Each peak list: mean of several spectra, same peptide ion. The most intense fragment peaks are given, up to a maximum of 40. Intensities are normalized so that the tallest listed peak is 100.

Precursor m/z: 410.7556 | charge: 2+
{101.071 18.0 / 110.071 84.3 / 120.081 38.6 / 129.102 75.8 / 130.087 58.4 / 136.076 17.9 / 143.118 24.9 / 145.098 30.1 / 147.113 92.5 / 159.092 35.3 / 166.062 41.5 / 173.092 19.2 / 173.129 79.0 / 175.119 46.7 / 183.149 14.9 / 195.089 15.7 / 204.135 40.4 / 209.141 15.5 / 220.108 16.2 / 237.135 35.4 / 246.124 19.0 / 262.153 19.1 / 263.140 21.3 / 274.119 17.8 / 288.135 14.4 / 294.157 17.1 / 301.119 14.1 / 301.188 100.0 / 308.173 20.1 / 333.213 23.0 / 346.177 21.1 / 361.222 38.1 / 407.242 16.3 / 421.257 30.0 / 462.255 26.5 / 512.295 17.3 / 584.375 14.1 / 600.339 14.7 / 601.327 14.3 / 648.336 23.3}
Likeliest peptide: VHGLLPGK - 99%
Formula: C38H65N11O9; Intensity explained: 50%; From protein: Glutathione import ATP-binding protein GsiA (gsiA, P75796); Position in protein: 430-437; Taxon: Escherichia coli
Identified fragments:
| m/z | ion |
|---|---|
| 110.071 | H immonium |
| 129.102 | y1-H2O+ |
| 130.087 | y1-NH3+ |
| 147.113 | y1+ |
| 204.135 | y2+ |
| 209.141 | a2+ |
| 237.135 | b2+ |
| 294.157 | b3+ |
| 301.188 | y3+ |
| 308.173 | int HGL |
| 361.222 | y7++ |
| 407.242 | b4+ |
| 421.257 | int HGLL |
| 584.375 | y6+ |

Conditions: The biological source of the sample is Escherichia coli. Method used for fragmentation: HCD.